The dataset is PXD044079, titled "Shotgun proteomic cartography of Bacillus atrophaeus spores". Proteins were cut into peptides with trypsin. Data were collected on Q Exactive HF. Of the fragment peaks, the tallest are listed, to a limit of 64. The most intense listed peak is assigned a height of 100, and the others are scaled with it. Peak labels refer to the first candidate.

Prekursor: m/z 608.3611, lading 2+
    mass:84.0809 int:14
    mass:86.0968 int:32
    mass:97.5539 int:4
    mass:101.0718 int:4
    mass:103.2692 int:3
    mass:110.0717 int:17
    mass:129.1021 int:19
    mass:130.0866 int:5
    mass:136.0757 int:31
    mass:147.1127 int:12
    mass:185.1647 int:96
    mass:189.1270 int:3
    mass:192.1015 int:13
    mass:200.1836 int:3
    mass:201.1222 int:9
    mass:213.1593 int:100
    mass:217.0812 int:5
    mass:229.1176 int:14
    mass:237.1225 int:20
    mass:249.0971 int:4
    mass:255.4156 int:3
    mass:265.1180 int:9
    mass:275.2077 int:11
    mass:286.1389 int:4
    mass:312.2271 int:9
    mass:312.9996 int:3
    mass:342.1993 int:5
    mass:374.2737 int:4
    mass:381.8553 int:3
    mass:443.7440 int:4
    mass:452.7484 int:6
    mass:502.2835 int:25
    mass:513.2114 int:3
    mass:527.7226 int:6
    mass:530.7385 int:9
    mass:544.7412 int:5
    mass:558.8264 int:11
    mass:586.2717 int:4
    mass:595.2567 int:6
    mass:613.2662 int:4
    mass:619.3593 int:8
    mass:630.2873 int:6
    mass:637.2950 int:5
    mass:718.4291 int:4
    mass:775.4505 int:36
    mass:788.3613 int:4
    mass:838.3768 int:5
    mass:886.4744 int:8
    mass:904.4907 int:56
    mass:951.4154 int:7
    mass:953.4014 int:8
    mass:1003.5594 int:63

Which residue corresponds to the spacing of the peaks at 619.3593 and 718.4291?
The interval measures 99.0698 and matches valine (V), residue mass 99.0684.

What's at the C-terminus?
Lysine, i.e. K.

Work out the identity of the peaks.
84.0809 (imm. K-NH3) | 86.0968 (imm. L/I) | 129.1021 (y1-H2O) | 130.0866 (y1-NH3) | 147.1127 (y1) | 185.1647 (a2) | 201.1222 (internal VE-CO) | 213.1593 (b2) | 229.1176 (internal VE) | 275.2077 (y2) | 286.1389 (internal VEG) | 312.2271 (b3) | 342.1993 (internal LVE) | 374.2737 (y3) | 443.7440 (y8-H2O++) | 452.7484 (y8++) | 502.2835 (y9++) | 558.8264 (y10++) | 619.3593 (y5) | 718.4291 (y6) | 775.4505 (y7) | 886.4744 (y8-H2O) | 904.4907 (y8) | 1003.5594 (y9)

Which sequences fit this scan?
VLVEGVNMVKK [0.99]